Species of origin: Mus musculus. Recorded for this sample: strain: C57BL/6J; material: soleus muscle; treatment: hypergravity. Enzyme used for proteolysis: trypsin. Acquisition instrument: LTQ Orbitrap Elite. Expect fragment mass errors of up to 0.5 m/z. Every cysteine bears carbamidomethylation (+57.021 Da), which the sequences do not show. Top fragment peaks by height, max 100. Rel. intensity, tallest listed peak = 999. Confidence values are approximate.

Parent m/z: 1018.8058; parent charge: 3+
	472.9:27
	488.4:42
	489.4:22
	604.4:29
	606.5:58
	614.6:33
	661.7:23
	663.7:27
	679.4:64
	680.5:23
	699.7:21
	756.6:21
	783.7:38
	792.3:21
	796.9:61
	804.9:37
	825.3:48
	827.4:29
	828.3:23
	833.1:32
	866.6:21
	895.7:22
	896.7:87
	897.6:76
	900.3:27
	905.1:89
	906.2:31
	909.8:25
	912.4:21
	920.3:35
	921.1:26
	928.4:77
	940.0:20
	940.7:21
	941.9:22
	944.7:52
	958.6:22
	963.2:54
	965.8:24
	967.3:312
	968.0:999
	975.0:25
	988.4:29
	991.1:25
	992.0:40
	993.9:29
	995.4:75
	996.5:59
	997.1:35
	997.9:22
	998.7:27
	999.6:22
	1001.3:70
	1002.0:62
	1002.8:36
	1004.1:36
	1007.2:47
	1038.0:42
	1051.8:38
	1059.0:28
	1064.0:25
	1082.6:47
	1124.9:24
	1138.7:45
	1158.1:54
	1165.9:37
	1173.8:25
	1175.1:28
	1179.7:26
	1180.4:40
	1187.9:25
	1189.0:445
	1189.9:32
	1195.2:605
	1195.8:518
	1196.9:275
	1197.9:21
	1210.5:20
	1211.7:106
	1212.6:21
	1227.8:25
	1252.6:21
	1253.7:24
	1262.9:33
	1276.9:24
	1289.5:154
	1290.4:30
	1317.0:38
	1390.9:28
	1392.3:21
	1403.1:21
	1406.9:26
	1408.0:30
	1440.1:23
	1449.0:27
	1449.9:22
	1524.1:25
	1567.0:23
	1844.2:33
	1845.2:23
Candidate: no reliable match
Observed mass: 3053.396 Da